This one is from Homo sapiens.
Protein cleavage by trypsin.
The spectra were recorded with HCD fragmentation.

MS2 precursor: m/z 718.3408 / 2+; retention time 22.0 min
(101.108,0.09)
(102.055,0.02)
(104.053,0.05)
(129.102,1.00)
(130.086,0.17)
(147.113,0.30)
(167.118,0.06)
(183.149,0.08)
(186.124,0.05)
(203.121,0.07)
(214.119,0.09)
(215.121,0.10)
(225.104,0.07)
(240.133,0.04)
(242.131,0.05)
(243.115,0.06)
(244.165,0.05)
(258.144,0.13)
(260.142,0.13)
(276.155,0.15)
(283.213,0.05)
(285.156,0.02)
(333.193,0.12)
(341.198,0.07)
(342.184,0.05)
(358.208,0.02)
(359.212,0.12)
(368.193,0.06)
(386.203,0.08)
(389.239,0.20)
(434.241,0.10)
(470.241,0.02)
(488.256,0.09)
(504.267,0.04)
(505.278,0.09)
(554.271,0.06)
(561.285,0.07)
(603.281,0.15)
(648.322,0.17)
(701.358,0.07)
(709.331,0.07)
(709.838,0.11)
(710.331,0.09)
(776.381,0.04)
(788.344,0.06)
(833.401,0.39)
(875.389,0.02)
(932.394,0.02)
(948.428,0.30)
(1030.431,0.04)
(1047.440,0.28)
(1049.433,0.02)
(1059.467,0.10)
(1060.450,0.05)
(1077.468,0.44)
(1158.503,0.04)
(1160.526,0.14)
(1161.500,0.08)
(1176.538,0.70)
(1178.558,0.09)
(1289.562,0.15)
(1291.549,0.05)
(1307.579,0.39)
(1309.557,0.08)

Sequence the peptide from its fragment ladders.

For precursor m/z 718.3408 and charge 2+: neutral mass 1434.667 Da.

y-ion ladder, read starting at the C-terminus, from H2O plus a proton (19.018):
y1 147.113: +128.095 = K
y2 276.155: +129.042 = E
y3 389.239: +113.084 = L/I
y4 504.267: +115.028 = D
y5 561.285: +57.018 = G
y6 648.322: +87.037 = S
y7 776.381: +128.059 = Q
y8 833.401: +57.020 = G
y9 948.428: +115.027 = D
y10 1077.468: +129.040 = E
y11 1176.538: +99.070 = V
y12 1307.579: +131.041 = M
Beyond the last y ion, up to the whole peptide (MH+): 128.10 = K

With a proton (1.007) as the starting point, the b ladder from the N-terminus reads:
b2 260.142: +259.135 = a gap consistent with K + M
b3 359.212: +99.070 = V
b4 488.256: +129.044 = E
b5 603.281: +115.025 = D
b(n) 875.389: +272.108 = residues not identified by this step
b(n) 1047.440: +172.051 = a gap consistent with D + G
b(n) 1160.526: +113.086 = L/I
b(n) 1289.562: +129.036 = E
Spacing between the final b ion and MH+ minus water: 128.10 = K

Result: KMVEDGQSGDLEK, 1434.666 Da (calculated). Note that the steps do not separate L from I.

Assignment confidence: very strong
Fragment matches:
| m/z | ion |
|---|---|
| 101.108 | a1 |
| 102.055 | imm. E |
| 104.053 | imm. M |
| 129.102 | y1-H2O |
| 130.086 | y1-NH3 |
| 147.113 | y1 |
| 242.131 | b2-H2O |
| 243.115 | b2-NH3 |
| 258.144 | y2-H2O |
| 260.142 | b2 |
| 276.155 | y2 |
| 341.198 | b3-H2O |
| 342.184 | b3-NH3 |
| 359.212 | b3 |
| 389.239 | y3 |
| 470.241 | b4-H2O |
| 488.256 | b4 |
| 504.267 | y4 |
| 561.285 | y5 |
| 603.281 | b5 |
| 648.322 | y6 |
| 709.331 | parent-H2O++ |
| 709.838 | parent-H2O++ isotope |
| 776.381 | y7 |
| 833.401 | y8 |
| 875.389 | b8 |
| 948.428 | y9 |
| 1047.440 | b10 |
| 1059.467 | y10-H2O |
| 1060.450 | y10-NH3 |
| 1077.468 | y10 |
| 1160.526 | b11 |
| 1176.538 | y11 |
| 1289.562 | b12 |
| 1307.579 | y12 |